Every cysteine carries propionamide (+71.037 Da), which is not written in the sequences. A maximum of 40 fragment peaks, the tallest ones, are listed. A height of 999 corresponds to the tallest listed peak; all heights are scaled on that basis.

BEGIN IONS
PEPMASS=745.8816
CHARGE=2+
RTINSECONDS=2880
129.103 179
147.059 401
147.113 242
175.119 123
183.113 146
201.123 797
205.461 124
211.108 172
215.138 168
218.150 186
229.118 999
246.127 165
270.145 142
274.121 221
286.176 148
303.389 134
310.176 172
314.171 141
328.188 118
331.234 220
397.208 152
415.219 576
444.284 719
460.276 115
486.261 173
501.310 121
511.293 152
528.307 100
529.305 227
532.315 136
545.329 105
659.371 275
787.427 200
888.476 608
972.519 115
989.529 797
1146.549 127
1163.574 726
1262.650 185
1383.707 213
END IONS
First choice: EVVCTTQNTPTVK
Estimated probability: 99%
Mods: only the fixed ones | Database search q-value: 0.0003 | Source protein: RecQ-like DNA helicase BLM (BLM, P54132) | Location: 117-129 | Organism: Homo sapiens | Precursor neutral mass: 1489.749 Da
Peak identities:
| m/z | ion |
|---|---|
| 129.103 | y1-H2O |
| 147.113 | y1 |
| 201.123 | a2 |
| 211.108 | b2-H2O |
| 229.118 | b2 |
| 246.127 | VC-CO internal |
| 274.121 | VC internal |
| 310.176 | b3-H2O |
| 328.188 | b3 |
| 444.284 | y4 |
| 486.261 | y9-H2O(2+) |
| 528.307 | y5-NH3 |
| 545.329 | y5 |
| 659.371 | y6 |
| 787.427 | y7 |
| 888.476 | y8 |
| 989.529 | y9 |
| 1146.549 | y10-NH3 |
| 1163.574 | y10 |
| 1262.650 | y11 |

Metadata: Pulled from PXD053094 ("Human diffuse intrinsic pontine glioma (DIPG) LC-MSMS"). Sample organism: Homo sapiens. Conditions of this sample: material: anti-Flag immunoprecipitate from whole-cell lysate; extract: Flag affinity pull-down, SDS-PAGE gel bands. enzyme=trypsin. Spectra were acquired by HCD fragmentation; the instrument was Q Exactive HF.